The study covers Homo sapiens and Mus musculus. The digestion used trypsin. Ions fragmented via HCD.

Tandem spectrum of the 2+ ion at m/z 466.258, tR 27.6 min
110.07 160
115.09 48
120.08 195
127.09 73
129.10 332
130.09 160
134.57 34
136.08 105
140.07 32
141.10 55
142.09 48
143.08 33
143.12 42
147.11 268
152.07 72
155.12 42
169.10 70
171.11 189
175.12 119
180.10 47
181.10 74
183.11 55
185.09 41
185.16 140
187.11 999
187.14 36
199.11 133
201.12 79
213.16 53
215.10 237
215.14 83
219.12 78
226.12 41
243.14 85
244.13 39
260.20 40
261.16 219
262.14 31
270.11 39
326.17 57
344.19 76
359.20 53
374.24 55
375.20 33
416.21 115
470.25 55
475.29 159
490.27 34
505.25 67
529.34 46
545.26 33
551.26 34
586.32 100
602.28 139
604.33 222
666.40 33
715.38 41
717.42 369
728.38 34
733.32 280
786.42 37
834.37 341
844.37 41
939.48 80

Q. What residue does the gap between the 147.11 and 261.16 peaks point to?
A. Gap of 114.05 observed, consistent with residue mass 114.04 for asparagine (N).

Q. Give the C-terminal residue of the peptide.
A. Lysine, K.

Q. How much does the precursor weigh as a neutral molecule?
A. First m/z − 1.00728, then × 2: 930.501 Da.

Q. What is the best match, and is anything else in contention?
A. DVIETINK
Reliability: 0.99

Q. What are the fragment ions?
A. [(129.10, "y1-H2O"), (130.09, "y1-NH3"), (147.11, "y1"), (187.11, "a2"), (215.10, "b2"), (244.13, "y2-NH3"), (261.16, "y2"), (374.24, "y3"), (475.29, "y4"), (586.32, "y5-H2O"), (604.33, "y5"), (717.42, "y6")]

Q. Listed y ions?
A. y1, y2, y3, y4, y5 and y6.

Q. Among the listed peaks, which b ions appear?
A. b2.

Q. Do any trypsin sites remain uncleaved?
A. Zero.

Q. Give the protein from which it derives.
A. 1-phosphatidylinositol 4,5-bisphosphate phosphodiesterase eta-2 (PLCH2, O75038, Homo sapiens), residues 398 to 405; number of other genes with the same peptide: 1.